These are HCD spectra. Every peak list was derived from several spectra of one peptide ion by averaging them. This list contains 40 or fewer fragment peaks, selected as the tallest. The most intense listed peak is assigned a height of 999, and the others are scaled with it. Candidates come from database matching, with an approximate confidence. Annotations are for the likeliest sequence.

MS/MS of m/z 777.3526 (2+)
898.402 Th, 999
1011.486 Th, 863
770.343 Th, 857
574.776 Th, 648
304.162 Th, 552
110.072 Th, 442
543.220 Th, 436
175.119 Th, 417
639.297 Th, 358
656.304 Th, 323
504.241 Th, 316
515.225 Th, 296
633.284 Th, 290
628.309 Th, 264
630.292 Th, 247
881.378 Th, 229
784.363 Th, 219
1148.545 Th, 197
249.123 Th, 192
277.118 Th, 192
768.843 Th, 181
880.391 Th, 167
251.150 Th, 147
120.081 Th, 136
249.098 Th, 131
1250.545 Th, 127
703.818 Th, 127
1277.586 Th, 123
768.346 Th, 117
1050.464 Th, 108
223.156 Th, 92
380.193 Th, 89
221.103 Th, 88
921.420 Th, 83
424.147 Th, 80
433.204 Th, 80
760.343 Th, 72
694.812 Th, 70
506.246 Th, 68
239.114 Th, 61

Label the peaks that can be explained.
175.119 [y1+], 304.162 [y2+], 433.204 [y3+], 504.241 [y4+], 633.284 [y5+], 770.343 [y6+], 898.402 [y7+], 1011.486 [y8+], 506.246 [y8++], 1148.545 [y9+], 574.776 [y9++], 1277.586 [y10+], 639.297 [y10++], 703.818 [y11++], 277.118 [b2+], 543.220 [b4+], 656.304 [b5+], 784.363 [b6+], 921.420 [b7+], 1050.464 [b8+], 1250.545 [b10+], 880.391 [y7-H2O+], 881.378 [y7-NH3+], 630.292 [y10-H2O++], 694.812 [y11-H2O++], 249.123 [a2+], 515.225 [a4+], 628.309 [a5+], 768.346 [p-H2O++], 768.843 [p-NH3++], 223.156 [HL-CO internal], 251.150 [HL internal], 380.193 [EHL internal], 110.072 [immonium H], 120.081 [immonium F]

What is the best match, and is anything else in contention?
FEEHLQHEAEER
Confidence: 99%

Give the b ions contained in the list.
b2, b4, b5, b6, b7, b8 and b10.

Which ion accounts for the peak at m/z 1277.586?
The ion y10+ accounts for m/z 1277.586: the last 10 residues (EHLQHEAEER), charge 1+.

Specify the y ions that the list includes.
y1, y2, y3, y4, y5, y6, y7, y8, y9, y10 and y11.

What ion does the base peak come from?
Identity of m/z 898.402: y7+ - the last 7 residues (QHEAEER), charge 1+.